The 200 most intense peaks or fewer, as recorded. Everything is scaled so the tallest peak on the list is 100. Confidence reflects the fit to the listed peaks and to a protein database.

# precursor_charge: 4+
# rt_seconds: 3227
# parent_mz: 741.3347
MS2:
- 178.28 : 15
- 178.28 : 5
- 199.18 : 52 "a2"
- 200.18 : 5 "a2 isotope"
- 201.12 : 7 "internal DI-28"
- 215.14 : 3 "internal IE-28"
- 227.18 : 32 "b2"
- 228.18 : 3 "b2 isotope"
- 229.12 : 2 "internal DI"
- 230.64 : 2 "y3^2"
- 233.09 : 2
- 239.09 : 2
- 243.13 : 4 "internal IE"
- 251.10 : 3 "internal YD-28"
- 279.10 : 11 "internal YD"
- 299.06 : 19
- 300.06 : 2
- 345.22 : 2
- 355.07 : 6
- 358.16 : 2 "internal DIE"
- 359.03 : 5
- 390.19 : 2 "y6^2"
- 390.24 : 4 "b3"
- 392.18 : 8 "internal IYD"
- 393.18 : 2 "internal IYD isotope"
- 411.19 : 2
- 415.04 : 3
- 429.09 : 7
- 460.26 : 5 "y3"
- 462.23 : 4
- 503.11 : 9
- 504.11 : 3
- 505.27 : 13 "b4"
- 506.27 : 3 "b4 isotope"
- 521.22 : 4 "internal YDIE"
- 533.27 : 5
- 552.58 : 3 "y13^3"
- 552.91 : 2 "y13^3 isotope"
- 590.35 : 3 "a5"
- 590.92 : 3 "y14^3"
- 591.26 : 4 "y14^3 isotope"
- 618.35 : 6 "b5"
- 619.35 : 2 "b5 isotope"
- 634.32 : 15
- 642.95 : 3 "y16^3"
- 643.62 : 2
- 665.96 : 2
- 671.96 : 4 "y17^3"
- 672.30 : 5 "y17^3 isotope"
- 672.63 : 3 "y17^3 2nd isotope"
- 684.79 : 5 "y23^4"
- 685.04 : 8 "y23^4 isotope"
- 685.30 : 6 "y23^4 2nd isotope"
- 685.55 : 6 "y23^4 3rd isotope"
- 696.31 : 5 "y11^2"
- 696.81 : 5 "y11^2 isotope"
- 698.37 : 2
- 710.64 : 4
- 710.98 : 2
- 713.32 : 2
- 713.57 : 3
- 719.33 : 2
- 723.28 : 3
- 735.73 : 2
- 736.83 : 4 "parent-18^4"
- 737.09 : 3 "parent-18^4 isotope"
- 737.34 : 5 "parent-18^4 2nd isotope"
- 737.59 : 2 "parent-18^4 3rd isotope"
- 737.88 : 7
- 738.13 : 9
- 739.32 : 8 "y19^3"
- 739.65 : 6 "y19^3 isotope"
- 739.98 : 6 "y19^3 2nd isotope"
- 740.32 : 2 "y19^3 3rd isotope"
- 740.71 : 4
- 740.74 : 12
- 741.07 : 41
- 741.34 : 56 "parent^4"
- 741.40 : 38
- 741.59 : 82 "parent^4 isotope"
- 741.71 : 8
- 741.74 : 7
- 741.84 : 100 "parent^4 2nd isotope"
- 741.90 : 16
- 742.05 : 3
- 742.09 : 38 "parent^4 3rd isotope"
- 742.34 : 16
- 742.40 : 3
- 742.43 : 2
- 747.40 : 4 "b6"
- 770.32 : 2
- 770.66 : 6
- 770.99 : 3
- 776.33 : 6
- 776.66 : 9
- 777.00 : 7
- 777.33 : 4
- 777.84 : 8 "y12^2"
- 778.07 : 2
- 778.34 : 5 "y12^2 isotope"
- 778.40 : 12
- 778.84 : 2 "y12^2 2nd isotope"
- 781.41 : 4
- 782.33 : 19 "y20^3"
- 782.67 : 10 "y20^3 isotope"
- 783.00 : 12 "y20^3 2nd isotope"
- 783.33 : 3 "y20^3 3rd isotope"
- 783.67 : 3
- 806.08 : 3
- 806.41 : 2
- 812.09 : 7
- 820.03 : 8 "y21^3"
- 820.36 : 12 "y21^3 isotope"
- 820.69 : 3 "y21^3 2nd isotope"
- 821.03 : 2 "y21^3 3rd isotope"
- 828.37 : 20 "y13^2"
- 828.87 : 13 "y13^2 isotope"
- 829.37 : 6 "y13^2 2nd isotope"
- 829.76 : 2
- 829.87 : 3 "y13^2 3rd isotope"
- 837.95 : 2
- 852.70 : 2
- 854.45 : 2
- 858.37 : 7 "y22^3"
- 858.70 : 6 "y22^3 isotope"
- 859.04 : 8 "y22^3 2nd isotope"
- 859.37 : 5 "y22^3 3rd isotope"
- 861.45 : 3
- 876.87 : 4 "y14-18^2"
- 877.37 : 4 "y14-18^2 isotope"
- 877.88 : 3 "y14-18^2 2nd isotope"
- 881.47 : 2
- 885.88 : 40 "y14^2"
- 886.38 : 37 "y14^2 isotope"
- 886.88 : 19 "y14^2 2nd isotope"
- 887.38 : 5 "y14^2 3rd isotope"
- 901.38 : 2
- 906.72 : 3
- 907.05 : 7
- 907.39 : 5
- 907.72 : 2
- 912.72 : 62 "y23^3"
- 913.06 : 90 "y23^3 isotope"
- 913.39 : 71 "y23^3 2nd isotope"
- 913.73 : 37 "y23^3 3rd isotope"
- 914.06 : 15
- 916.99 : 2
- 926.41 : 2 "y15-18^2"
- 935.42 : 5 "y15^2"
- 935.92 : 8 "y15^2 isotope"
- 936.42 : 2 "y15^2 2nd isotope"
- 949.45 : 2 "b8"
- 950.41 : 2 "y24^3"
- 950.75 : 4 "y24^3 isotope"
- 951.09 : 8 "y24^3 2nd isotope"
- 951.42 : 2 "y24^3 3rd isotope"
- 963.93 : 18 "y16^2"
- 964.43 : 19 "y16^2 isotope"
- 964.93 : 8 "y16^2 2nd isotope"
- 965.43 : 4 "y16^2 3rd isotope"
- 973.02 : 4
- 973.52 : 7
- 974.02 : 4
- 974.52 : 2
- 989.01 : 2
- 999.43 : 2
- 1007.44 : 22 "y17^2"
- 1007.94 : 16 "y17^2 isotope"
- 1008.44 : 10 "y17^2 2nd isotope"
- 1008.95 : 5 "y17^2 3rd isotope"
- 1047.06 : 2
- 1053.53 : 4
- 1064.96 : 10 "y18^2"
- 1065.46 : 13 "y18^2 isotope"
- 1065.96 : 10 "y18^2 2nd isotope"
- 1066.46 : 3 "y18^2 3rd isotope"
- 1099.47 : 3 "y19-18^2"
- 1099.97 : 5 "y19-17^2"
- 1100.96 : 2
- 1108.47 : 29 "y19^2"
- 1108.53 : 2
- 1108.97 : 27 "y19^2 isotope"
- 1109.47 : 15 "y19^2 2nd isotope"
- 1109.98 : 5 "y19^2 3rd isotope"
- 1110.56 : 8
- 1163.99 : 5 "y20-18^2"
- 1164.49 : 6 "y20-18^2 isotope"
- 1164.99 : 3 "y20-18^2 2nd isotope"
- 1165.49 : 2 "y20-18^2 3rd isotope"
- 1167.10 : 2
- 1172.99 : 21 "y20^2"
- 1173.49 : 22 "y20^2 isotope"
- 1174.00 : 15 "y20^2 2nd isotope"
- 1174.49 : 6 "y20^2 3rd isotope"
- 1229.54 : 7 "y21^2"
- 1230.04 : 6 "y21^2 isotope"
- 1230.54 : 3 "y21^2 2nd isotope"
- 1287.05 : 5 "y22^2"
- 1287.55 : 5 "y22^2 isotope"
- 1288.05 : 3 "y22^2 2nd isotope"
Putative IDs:
- IIYDIESDSGVDTYNMHTEGFDERR, probability 99%
Modified residues: none | Formula: C126H188N34O47S | Intensity explained: 76% | Bond coverage: 16 of 24 | Protein match: Chemotaxis protein CheV (cheV, P37599) | Position in protein: 148-172 | Neutral mass: 2961.310 Da

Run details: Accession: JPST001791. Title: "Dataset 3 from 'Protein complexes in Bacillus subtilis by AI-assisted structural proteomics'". The sample material stems from Bacillus subtilis subsp. subtilis str. 168. Recorded for this sample: strain: 168; material: cells, soluble proteome; treatment: in-cell crosslinking with DSSO; extract: crosslinked peptides enriched by cation exchange and size exclusion chromatography. The digesting enzyme was trypsin. Run on Orbitrap Fusion Lumos.